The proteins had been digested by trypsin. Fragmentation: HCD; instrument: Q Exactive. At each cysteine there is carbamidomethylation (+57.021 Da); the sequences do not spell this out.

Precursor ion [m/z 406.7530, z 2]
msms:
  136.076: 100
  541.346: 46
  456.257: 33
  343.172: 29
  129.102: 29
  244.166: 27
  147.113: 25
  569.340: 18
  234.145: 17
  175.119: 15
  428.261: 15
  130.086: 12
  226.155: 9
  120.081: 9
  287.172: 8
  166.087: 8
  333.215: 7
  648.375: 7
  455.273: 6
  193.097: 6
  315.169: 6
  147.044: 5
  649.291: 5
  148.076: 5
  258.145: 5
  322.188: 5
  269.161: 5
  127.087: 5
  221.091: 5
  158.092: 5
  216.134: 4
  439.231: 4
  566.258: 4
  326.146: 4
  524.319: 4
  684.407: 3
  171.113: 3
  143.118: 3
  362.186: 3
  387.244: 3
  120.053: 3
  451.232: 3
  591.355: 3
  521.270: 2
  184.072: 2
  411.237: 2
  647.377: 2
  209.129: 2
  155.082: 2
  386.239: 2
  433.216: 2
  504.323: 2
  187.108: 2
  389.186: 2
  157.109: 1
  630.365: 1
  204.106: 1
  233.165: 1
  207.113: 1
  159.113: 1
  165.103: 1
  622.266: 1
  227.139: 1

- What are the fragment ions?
  * 129.102 = y1-18
* 130.086 = y1-17
* 147.113 = y1
* 226.155 = y2-18
* 227.139 = y2-17
* 244.166 = y2
* 326.146 = b3-17
* 343.172 = b3
* 428.261 = a4
* 439.231 = b4-17
* 456.257 = b4
* 541.346 = a5
* 569.340 = b5

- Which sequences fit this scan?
  RGEIIPK
Assignment confidence: confident, 98%

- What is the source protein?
  DNA ligase (ligA, Q73MH0), residues 361 to 367.

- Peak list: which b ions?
  b3, b4 and b5.